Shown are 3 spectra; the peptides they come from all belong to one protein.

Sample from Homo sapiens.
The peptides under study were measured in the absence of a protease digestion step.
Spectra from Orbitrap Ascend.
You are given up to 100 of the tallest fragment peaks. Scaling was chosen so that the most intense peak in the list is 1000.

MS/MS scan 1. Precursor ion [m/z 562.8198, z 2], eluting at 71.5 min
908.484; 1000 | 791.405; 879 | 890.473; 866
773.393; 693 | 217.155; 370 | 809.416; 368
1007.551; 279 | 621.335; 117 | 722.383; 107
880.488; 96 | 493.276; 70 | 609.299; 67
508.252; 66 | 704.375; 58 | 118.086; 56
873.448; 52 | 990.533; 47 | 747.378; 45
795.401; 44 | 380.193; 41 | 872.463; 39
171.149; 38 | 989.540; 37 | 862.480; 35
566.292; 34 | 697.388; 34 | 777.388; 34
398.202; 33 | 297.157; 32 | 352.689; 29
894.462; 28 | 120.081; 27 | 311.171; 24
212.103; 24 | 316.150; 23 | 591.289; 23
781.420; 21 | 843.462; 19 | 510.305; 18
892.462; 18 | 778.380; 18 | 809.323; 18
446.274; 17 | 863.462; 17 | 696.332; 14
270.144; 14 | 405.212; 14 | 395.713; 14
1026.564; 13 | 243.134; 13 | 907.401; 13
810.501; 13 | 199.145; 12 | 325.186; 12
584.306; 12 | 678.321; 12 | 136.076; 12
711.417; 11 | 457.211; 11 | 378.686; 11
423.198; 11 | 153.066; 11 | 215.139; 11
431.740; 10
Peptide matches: {"IPNPAQTSVVV": 0.98}
Assignments: b9 908.484; b8-H2O 791.405; b9-H2O 890.473; y2 217.155; b8 809.416; b10 1007.551; b6 621.335; b7 722.383; a9 880.488; b5 493.276; internal-PNPAQT 609.299; internal-PNPAQ 508.252; b7-H2O 704.375; y1 118.086; b10-NH3 990.533; internal-PNPA 380.193; b10-H2O 989.540; internal-PAQT 398.202; internal-PAQ 297.157; internal-PN 212.103; a8 781.420; b4-NH3 405.212; y2-H2O 199.145; b3 325.186; internal-PAQTSV 584.306

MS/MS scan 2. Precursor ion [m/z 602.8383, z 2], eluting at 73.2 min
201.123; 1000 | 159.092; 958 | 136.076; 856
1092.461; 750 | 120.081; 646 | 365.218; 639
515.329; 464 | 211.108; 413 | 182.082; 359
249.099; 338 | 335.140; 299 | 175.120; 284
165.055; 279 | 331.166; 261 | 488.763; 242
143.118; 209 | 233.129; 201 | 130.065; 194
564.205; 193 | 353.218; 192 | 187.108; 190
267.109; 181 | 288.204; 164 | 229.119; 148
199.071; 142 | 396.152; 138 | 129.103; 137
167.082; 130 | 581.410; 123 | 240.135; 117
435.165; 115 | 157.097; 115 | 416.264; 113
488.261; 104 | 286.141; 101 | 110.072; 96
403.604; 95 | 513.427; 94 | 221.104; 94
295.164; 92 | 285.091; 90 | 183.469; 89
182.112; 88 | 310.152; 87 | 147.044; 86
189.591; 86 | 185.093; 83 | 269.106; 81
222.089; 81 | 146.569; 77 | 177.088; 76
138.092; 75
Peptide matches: {"EVGIYQVQLR": 0.99}
Assignments: a2 201.123; immonium Y 136.076; y4 515.329; b2-H2O 211.108; y1 175.120; y2 288.204; b2 229.119; y3 416.264; b3 286.141

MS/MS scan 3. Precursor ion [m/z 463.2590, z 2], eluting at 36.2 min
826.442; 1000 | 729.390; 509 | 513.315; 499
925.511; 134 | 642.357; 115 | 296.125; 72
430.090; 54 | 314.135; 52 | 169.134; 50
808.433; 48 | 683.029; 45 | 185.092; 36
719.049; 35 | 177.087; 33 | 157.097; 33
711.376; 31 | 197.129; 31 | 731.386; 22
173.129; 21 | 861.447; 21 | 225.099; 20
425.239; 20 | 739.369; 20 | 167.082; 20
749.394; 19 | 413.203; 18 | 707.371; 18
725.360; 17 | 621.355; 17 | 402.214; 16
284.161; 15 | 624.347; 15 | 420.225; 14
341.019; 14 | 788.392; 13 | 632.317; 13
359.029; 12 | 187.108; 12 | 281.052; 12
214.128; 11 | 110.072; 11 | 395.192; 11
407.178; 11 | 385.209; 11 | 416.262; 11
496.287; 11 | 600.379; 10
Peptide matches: {"VPSEPGRLA": 0.99}
Assignments: y8 826.442; y7 729.390; y5 513.315; precursor 925.511; y6 642.357; internal-PSE-H2O 296.125; internal-PSE 314.135; a2 169.134; y8-H2O 808.433; internal-PS 185.092; internal-PS-CO 157.097; y7-H2O 711.376; b2 197.129; internal-PS-H2O 167.082; b4 413.203; b3 284.161; y6-H2O 624.347; b4-H2O 395.192; a4 385.209; y4 416.262; y5-NH3 496.287

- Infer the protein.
  Integrin beta-4 (ITGB4, P16144).